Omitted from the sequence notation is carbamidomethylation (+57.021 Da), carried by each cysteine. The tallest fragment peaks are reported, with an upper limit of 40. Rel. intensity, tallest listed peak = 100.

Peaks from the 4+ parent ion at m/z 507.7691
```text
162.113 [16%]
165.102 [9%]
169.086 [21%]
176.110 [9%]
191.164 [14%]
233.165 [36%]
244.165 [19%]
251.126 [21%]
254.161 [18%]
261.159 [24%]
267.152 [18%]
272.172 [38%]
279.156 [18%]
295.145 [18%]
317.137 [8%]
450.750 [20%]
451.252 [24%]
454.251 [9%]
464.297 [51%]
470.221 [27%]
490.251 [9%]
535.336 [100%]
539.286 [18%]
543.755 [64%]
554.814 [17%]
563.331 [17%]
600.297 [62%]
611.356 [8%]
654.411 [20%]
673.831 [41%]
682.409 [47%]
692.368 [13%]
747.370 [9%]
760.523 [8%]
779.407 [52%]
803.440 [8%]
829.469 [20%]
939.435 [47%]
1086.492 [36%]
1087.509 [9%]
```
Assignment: RPPLAFFLFCSEYRPK (prob. 99%)
Modified residues: only the fixed ones | Chemical formula: C97H142N24O22S | Calculated monoisotopic mass: 2027.0451 Da | Error: +1.1 ppm | Explained intensity: 73% | Bonds covered: 12 of 15 | Protein match: Nuclear autoantigen Sp-100 (SP100, P23497) | Protein positions: 771-786 | Measured neutral mass: 2027.047 Da | Residues whose order the peaks leave open: R1-P2, Y13-R14, P15-K16
Peak identities: y(2) = 244.165, y(4) = 563.331, y(5) = 692.368, y(6) = 779.407, y(7) = 939.435, y(7)²⁺ = 470.221, y(8) = 1086.492, y(8)²⁺ = 543.755, y(9)²⁺ = 600.297, y(10)²⁺ = 673.831, y(11)²⁺ = 747.370, b(2) = 254.161, b(3)²⁺ = 176.110, b(4) = 464.297, b(5) = 535.336, b(6) = 682.409, b(7) = 829.469, a(6) = 654.411, internal-FL-CO = 233.165, internal-FL = 261.159, internal-FF-CO = 267.152, internal-FF = 295.145

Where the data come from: Species of origin: Homo sapiens. Experimental condition: strain: U2OS; treatment: hydroxyurea; time: 24 h; extract: His10-SUMO-2 conjugate purification (denaturing). Digest: trypsin. The method of fragmentation was HCD.